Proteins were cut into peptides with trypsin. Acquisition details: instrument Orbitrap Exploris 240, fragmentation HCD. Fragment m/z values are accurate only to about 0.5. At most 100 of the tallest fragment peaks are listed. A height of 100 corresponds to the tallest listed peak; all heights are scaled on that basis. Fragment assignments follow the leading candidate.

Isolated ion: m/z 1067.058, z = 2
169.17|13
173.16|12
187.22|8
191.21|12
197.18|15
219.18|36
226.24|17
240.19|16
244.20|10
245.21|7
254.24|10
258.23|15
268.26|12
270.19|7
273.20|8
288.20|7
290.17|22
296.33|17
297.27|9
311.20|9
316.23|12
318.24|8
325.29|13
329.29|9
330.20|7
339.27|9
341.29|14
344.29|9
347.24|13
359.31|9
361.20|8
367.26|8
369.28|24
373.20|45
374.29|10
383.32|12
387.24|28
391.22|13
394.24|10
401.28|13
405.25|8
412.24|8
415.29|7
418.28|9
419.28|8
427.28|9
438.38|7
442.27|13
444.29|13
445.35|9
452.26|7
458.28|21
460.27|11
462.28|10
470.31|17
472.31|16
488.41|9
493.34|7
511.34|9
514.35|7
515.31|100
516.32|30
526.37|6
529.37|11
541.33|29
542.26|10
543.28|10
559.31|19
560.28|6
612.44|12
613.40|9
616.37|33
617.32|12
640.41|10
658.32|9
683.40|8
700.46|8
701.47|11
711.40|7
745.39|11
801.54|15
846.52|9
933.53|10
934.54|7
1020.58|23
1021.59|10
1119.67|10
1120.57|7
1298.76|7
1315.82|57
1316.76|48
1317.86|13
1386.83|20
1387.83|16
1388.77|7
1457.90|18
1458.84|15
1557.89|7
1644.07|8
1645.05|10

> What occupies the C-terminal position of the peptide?
It is lysine (K).

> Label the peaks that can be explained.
{"y3": 347.24, "y4": 418.28, "y5": 515.31, "y6": 616.37, "y7": 745.39, "y8": 846.52, "y9": 933.53, "y10": 1020.58, "y11": 1119.67, "y13": 1315.82, "y14": 1386.83, "y15": 1457.90, "y17": 1644.07, "b2": 219.18, "b3": 290.17, "b4": 391.22, "b15": 1388.77, "y2-H2O": 258.23, "y3-H2O": 329.29, "y4-NH3": 401.28, "y13-NH3": 1298.76, "b3-NH3": 273.20, "b4-H2O": 373.20, "b5-H2O": 472.31, "b6-H2O": 559.31, "a2": 191.21, "a5": 462.28, "y13++ or b7-H2O": 658.32, "b4-H2O isotope": 374.29, "y5 isotope": 516.32, "b6-H2O isotope": 560.28, "y6 isotope": 617.32, "y9 isotope": 934.54, "y10 isotope": 1021.59, "y11 isotope": 1120.57, "y13 isotope": 1316.76, "y14 isotope": 1387.83, "y15 isotope": 1458.84, "y17 isotope": 1645.05}

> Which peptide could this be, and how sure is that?
FAATVSVAAPVVSSTETPAAEK
Assignment confidence: very high

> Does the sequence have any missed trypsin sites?
Missed sites: 0.

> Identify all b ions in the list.
b2, b3, b4 and b15.

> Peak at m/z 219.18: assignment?
It is b2 at m/z 219.18: the first 2 residues (FA), charge 1+.

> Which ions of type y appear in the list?
y3, y4, y5, y6, y7, y8, y9, y10, y11, y13, y14, y15 and y17.